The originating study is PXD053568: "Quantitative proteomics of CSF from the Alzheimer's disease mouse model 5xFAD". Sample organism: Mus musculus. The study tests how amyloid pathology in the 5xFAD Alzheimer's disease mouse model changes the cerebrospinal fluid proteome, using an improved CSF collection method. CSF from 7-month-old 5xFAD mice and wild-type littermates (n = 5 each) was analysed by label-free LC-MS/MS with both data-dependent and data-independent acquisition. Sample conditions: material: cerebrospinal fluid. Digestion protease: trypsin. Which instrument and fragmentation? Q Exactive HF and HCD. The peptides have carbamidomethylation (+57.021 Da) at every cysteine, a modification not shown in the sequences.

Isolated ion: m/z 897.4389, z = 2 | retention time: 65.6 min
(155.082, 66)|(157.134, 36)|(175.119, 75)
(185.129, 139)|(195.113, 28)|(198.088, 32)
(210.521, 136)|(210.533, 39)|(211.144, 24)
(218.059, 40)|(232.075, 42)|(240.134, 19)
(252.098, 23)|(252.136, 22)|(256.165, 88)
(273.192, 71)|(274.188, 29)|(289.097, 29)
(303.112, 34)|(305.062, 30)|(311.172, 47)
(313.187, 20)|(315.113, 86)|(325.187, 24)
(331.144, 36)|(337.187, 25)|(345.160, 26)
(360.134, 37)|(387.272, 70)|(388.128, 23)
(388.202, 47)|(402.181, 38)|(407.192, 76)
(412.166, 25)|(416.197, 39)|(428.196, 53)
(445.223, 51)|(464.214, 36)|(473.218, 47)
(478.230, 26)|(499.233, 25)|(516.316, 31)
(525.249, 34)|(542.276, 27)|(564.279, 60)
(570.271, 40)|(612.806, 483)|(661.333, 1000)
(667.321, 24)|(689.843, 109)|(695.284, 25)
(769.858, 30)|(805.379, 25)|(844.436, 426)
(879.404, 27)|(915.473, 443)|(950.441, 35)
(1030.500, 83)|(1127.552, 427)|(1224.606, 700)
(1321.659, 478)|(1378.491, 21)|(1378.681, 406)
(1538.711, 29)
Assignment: LAACGPPPDAPCAELVR
Probability: 0.99
Molecular formula: C76H124N22O24S2 | Precursor mass error: +1.8 ppm | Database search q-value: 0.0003 | Source protein: Insulin-like growth factor-binding protein 2 (Igfbp2, P47877) | Protein's organism: Mus musculus | Precursor neutral mass: 1792.863 Da | Order not fixed by the main ion series: L1-A2, P11-A13
Peaks accounted for:
155.082 int. GP
157.134 a2
175.119 y1
185.129 b2
195.113 int. PP
218.059 int. CG
232.075 int. AC
252.136 int. GPP
256.165 b3
274.188 y2
289.097 int. ACG
303.112 int. AAC
315.113 int. CGP
360.134 int. AACG
387.272 y3
388.202 a4
407.192 int. PPPD
412.166 int. CGPP
416.197 b4
445.223 a5
473.218 b5
478.230 int. PPPDA
516.316 y4
542.276 a6
564.279 y10 2+
570.271 b6
612.806 y11 2+
661.333 y12 2+
667.321 b7
689.843 y13 2+
769.858 y14 2+
805.379 y15 2+
844.436 y7
879.404 b9
915.473 y8
950.441 b10
1030.500 y9
1127.552 y10
1224.606 y11
1321.659 y12
1378.681 y13
1538.711 y14